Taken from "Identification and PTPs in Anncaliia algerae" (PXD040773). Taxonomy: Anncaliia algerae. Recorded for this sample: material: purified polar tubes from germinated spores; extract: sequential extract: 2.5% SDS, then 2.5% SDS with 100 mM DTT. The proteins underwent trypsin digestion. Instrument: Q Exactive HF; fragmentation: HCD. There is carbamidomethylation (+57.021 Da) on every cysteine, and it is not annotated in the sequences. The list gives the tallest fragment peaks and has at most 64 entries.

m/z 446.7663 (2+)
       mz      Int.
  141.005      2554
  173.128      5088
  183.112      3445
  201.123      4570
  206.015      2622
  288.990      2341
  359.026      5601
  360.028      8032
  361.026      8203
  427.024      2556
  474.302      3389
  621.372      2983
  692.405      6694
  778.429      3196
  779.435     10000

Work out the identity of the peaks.
779.435 = y7 | 692.405 = y6 | 173.128 = a2 | 201.123 = b2 | 183.112 = b2-H2O | 474.302 = y4 | 621.372 = y5

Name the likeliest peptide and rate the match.
ISAFVTVR
Conf.: 99%

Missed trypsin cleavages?
No missed sites.